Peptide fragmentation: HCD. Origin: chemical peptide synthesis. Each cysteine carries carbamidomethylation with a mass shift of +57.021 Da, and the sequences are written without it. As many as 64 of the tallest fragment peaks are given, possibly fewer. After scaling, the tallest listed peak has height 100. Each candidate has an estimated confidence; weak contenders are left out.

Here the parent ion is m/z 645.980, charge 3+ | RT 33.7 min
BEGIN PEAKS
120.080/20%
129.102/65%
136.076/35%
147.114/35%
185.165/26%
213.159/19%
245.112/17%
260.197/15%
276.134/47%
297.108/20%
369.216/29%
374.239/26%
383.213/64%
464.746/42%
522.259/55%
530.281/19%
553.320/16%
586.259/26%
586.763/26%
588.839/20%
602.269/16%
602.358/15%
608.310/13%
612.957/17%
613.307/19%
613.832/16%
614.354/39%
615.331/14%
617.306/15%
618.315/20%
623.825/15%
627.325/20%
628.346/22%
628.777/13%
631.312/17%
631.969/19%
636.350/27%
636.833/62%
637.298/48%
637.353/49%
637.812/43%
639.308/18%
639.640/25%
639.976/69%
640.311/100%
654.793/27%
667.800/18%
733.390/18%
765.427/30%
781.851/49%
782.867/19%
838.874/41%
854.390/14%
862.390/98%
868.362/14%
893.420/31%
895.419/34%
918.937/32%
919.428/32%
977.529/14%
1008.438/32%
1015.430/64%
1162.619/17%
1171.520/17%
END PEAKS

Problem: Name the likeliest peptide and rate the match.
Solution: VLCRVHYDCMLDNLK
Confidence in the match: very high, 99%

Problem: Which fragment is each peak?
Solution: 129.10 [y1-H2O]; 136.08 [imm(Y)]; 147.11 [y1]; 185.17 [a2]; 213.16 [b2]; 260.20 [y2]; 374.24 [y3]; 383.21 [b6²⁺]; 464.75 [b7²⁺]; 522.26 [b8²⁺]; 586.26 [y9²⁺]; 586.76 [y9²⁺ isotope]; 602.27 [b9²⁺]; 602.36 [y5]; 612.96 [y14³⁺]; 639.98 [parent-H2O³⁺]; 640.31 [parent-NH3³⁺]; 654.79 [y10²⁺]; 667.80 [b10²⁺]; 733.39 [y6]; 765.43 [b6]; 781.85 [b12²⁺]; 838.87 [b13²⁺]; 862.39 [y13²⁺]; 893.42 [y7]; 895.42 [b14²⁺]; 918.94 [y14²⁺]; 1008.44 [y8]; 1171.52 [y9]